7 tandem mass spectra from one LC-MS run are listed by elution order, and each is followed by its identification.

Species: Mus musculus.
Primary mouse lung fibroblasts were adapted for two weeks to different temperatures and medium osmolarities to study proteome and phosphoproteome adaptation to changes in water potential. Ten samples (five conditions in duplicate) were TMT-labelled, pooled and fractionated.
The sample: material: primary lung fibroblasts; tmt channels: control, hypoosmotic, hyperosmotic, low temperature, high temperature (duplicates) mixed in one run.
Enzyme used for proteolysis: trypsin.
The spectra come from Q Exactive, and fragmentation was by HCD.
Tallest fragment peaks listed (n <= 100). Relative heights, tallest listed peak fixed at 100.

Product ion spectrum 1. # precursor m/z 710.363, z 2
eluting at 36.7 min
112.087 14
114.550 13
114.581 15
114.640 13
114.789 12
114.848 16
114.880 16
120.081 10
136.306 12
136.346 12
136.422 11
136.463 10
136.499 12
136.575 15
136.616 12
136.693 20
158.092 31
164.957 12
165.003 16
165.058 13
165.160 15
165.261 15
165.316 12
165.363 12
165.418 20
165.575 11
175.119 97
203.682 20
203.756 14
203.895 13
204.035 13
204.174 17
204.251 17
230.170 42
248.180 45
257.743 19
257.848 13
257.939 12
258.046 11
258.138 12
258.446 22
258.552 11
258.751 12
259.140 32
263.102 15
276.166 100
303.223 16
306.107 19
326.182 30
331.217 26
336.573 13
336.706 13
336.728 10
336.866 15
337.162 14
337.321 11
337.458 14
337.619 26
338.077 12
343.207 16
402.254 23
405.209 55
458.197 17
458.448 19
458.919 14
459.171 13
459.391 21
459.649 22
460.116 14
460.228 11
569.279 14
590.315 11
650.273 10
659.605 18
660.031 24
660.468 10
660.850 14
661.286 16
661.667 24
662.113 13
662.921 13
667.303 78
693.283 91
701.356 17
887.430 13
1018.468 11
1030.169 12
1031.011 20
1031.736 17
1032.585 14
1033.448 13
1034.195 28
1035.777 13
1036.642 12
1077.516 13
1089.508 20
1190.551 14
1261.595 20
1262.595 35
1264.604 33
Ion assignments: 175.119: y1, 230.170: cleaved tag, 158.092: y1-NH3, 326.182: y3-NH3, 331.217: b1, 402.254: b2, 1089.508: y11, 701.356: parent-H2O^2+, 343.207: y3, 303.223: a1, 112.087: R-NH3 immonium, 887.430: y9, 1077.516: b9, 1018.468: y10, 590.315: b4
Peptide candidates: {"(tmt)-TAMGSNQASPAR": "firm"}
Explained intensity: 19% | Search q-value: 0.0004

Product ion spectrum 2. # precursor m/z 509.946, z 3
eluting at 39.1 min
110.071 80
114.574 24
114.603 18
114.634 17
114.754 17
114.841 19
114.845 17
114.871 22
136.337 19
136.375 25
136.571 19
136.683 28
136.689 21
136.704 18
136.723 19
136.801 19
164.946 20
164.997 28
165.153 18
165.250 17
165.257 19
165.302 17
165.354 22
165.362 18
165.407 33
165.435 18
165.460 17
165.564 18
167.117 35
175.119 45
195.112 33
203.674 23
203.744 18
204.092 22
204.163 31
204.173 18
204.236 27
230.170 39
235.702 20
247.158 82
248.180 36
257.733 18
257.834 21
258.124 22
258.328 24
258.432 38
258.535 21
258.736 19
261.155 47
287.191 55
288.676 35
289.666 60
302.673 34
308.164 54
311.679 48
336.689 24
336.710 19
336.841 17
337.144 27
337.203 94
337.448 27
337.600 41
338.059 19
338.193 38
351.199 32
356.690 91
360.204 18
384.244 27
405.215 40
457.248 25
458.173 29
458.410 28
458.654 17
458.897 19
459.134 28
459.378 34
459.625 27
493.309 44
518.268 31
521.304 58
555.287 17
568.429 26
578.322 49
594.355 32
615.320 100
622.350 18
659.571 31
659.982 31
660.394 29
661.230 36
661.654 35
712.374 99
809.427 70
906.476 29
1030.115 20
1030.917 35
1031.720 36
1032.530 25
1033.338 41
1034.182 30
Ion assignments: 615.320: y7, 712.374: y8, 356.690: y8^2+, 110.071: H immonium, 809.427: y9, 521.304: b3, 287.191: b1, 308.164: y7^2+, 311.679: b4^2+, 261.155: b3^2+, 175.119: y1, 493.309: a3, 405.215: y9^2+, 230.170: cleaved tag, 302.673: b4-H2O^2+, 351.199: b5-H2O^2+, 594.355: a4, 518.268: y6, 906.476: y10, 384.244: b2, 622.350: b4, 360.204: b5^2+
Peptide candidates: {"(tmt)-GPHTPPPPGAAGSR": "firm"}
Explained intensity: 34% | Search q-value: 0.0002

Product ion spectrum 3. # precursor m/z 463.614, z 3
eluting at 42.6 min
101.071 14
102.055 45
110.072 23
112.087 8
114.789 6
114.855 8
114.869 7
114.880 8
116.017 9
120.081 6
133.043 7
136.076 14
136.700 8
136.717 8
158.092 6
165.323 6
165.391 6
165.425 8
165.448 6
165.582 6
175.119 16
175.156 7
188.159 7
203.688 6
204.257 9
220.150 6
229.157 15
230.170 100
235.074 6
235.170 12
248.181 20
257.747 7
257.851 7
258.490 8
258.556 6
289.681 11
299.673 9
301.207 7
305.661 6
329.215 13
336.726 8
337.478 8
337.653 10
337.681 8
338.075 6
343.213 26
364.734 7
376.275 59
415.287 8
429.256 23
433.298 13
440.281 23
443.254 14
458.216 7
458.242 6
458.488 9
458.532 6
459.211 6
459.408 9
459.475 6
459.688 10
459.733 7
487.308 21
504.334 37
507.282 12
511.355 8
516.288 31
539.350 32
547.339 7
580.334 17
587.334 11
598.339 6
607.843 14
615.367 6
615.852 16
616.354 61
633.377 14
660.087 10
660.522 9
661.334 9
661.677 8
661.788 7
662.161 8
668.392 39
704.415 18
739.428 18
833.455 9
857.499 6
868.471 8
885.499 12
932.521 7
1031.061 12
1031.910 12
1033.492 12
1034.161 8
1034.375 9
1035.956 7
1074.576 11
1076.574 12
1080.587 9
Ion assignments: 230.170: cleaved tag, 616.354: y3-NH3, 376.275: y1, 102.055: E immonium, 668.392: b4-NH3, 504.334: y2, 539.350: b3-NH3, 343.213: b4^2+, 440.281: b2-NH3, 487.308: y2-NH3, 704.415: y4, 739.428: b5-NH3, 229.157: b2^2+, 633.377: y3, 101.071: Q immonium, 443.254: b6^2+, 507.282: b7^2+, 885.499: b6, 833.455: y5, 868.471: b6-NH3, 112.087: R-NH3 immonium, 932.521: y6, 301.207: b1, 615.367: y3-H2O, 220.150: b2-H2O^2+, 857.499: a6
Peptide candidates: {"(tmt)-ARVEAEQK(tmt)": "firm"}
Explained intensity: 47% | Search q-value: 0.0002

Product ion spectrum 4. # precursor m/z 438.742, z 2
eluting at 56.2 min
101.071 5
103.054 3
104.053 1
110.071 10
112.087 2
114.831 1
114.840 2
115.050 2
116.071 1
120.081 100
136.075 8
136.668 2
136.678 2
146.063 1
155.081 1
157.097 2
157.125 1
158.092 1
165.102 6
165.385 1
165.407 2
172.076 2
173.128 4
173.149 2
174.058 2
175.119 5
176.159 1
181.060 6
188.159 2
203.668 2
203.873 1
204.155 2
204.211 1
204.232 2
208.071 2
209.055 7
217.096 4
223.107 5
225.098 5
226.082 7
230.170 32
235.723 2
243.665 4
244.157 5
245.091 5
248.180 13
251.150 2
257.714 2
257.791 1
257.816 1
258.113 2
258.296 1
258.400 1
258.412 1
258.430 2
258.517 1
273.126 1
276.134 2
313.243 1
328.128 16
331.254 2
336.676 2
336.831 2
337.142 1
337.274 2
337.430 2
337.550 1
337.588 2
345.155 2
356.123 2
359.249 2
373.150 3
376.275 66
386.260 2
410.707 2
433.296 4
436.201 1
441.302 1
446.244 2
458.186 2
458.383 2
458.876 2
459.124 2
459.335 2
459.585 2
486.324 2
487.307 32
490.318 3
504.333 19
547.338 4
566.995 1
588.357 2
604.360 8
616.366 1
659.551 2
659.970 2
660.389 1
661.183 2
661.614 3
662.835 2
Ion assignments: 376.275: y1, 230.170: cleaved tag, 604.360: y5, 433.296: y2, 547.338: y4, 490.318: y3, 359.249: y1-NH3, 174.058: b1, 104.053: M immonium, 146.063: a1, 273.126: b2
Peptide candidates: {"(ac)-MVGGGGK(tmt)": "firm"}
Explained intensity: 24% | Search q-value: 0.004

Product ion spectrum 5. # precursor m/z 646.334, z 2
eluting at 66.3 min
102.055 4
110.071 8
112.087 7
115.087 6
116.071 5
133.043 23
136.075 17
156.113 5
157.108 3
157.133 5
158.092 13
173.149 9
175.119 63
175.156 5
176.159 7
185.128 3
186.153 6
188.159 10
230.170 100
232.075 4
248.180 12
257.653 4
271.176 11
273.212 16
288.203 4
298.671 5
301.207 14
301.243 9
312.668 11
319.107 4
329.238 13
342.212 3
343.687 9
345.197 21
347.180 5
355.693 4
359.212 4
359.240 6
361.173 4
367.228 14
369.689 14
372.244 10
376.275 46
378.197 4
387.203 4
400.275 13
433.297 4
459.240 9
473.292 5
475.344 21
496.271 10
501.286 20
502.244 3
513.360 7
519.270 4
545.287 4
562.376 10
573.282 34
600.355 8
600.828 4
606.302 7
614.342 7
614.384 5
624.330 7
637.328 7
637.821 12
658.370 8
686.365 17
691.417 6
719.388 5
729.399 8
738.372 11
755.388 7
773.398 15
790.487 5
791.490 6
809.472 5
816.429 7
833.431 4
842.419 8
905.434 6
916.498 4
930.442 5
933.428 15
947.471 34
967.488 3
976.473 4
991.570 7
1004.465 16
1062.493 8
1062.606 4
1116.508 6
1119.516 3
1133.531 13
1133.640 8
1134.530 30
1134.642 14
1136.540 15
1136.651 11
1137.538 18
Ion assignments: 230.170: cleaved tag, 175.119: y1, 947.471: y8, 573.282: b3, 133.043: C(cam) immonium, 345.197: b1, 686.365: b4, 1004.465: b7, 773.398: b5, 933.428: b6, 158.092: y1-NH3, 637.821: parent-NH3^2+, 271.176: y2-NH3, 459.240: b2, 658.370: a4, 606.302: y5, 637.328: parent-H2O^2+, 112.087: R-NH3 immonium, 755.388: b5-H2O, 905.434: a6, 359.240: y3, 719.388: y6, 930.442: y8-NH3, 976.473: a7, 545.287: a3, 319.107: SC(cam)A internal, 833.431: y7, 288.203: y2, 519.270: y4, 342.212: y3-NH3, 157.108: y1-H2O, 502.244: y4-NH3
Peptide candidates: {"(tmt)-DNNLSC(cam)ALR": "firm"}
Explained intensity: 43% | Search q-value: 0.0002
Looks chimeric with: (tmt)-AAEVESVK(tmt), charge 2, m/z 645.89; its peaks: 372.244: b2, 376.275: y1, 475.344: y2, 501.286: b3, 562.376: y3, 600.355: b4, 691.417: y4, 729.399: b5, 790.487: y5, 816.429: b6

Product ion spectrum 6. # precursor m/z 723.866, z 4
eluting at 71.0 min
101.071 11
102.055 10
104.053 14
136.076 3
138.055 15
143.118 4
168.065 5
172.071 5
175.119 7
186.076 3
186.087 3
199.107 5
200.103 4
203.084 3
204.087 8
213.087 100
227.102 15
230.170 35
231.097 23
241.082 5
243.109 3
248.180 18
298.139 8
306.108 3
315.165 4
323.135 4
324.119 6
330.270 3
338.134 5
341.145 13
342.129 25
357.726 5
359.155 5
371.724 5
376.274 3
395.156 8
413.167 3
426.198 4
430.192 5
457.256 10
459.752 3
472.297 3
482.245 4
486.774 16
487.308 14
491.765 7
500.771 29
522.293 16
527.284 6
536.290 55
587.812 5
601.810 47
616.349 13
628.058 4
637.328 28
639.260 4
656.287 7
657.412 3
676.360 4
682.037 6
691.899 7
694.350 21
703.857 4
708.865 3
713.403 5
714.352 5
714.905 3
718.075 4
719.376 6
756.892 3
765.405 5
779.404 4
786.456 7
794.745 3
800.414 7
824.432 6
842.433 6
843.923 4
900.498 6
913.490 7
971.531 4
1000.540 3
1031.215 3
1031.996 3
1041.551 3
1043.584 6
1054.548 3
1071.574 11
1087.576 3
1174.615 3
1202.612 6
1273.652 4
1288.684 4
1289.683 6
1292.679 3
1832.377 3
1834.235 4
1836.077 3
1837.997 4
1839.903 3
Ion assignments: 536.290: b8^2+, 601.810: b9^2+, 230.170: cleaved tag, 500.771: b7^2+, 637.328: b10^2+, 231.097: y2-CH4SO, 694.350: b11^2+, 104.053: M immonium, 616.349: EK(tmt)E internal, 1071.574: b8, 101.071: Q immonium, 457.256: b6^2+, 102.055: E immonium, 298.139: PEA internal, 800.414: b18^3+, 491.765: b7-H2O^2+, 656.287: y6-CH4SO, 682.037: b15^3+, 527.284: b8-H2O^2+, 1202.612: b9, 1043.584: a8, 430.192: y4-CH4SO, 359.155: y3-CH4SO, 713.403: EK(tmt)EP internal, 371.724: b4^2+, 714.352: b12-NH3^2+, 779.404: b13^2+, 426.198: PEAQ internal, 843.923: b14^2+, 1273.652: b10, 243.109: ANG internal, 657.412: GIEK(tmt) internal, 1174.615: a9, 1054.548: b8-NH3, 1000.540: b7
Peptide candidates: {"(tmt)-RLNEGNSAMANGIEK(tmt)EPEAQEM(ox)": "good"}
Explained intensity: 47% | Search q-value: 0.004

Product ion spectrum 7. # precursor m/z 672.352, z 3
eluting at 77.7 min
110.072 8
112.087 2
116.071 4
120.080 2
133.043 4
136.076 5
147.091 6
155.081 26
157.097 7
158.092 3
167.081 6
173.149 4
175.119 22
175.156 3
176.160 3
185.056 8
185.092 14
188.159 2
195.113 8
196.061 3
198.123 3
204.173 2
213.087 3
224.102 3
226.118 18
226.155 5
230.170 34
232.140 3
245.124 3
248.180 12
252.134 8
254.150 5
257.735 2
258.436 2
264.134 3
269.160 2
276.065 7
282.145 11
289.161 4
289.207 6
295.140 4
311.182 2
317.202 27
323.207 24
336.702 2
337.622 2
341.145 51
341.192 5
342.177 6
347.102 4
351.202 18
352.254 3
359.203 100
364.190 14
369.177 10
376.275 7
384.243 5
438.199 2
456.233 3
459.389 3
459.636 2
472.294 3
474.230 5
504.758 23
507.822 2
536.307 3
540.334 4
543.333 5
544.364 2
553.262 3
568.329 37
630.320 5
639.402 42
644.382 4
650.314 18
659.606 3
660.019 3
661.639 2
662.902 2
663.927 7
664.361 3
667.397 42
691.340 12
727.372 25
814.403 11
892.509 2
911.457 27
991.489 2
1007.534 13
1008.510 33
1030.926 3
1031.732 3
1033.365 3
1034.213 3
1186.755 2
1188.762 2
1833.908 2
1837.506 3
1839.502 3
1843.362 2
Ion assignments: 359.203: y3, 341.145: PGAD internal, 639.402: a5, 667.397: b5, 568.329: b4, 230.170: cleaved tag, 1008.510: y10, 317.202: b1, 911.457: y9, 155.081: PG internal, 727.372: y7, 504.758: y10^2+, 175.119: y1, 351.202: PPGV internal, 226.118: PGA internal, 364.190: y7^2+, 185.092: PS internal, 1007.534: b9, 814.403: y8, 282.145: PPS internal, 369.177: PGVD internal, 252.134: PPG internal, 195.113: PP internal, 157.097: GV internal, 289.207: a1, 167.081: PS-H2O internal, 342.177: y3-NH3, 254.150: PGV internal, 630.320: y6, 474.230: y4, 341.192: y3-H2O, 540.334: a4, 213.087: DP internal, 158.092: y1-NH3, 553.262: y11-H2O^2+, 245.124: y2-NH3, 456.233: y9^2+, 264.134: PPS-H2O internal, 112.087: R-NH3 immonium, 438.199: PGADP internal, 991.489: y10-NH3, 892.509: b8
Peptide candidates: {"(tmt)-SPPGVPGADPPSPGVDPSR": "firm"}
Explained intensity: 73% | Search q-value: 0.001